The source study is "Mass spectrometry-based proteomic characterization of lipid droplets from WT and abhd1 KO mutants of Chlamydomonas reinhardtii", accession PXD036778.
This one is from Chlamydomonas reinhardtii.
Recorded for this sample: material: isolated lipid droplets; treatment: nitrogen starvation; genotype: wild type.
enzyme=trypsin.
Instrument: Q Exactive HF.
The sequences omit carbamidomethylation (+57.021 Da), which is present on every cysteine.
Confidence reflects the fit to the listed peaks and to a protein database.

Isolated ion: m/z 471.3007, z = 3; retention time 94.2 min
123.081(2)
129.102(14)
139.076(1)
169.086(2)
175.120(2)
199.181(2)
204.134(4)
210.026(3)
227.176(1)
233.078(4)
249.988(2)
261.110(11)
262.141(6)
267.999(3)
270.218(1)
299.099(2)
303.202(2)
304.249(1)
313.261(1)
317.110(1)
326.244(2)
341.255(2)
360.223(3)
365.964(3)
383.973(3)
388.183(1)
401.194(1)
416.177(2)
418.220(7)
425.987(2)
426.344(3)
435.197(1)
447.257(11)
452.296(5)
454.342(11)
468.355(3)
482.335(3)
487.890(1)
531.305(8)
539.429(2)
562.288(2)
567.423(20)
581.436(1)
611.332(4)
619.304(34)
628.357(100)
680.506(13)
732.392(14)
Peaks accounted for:
204.13  y2 +GK
303.20  y3 +V
360.22  y4 +G
447.26  y5 +S
562.29  y6 +D
619.30  y7 +G
732.39  y8 +L
227.18  b2 +LL
454.34  b4 +KV
567.42  b5 +I
680.51  b6 +I
129.10  y1-H2O
199.18  a2
426.34  a4
539.43  a5
317.11  internal GDSG
326.24  internal VII
341.26  internal LKV
Peptide matches:
1) LLKVIILGDSGVGK: confident, 99%
Modified residues: none | Molecular formula: C65H118N16O18 | Precursor error: -0.5 ppm | Explained intensity: 43% | Backbone bonds with an ion: 10 of 13 | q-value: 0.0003 | Species: Chlamydomonas reinhardtii | Observed mass: 1410.880 Da | Order taken from the database: K3-V4, G13-K14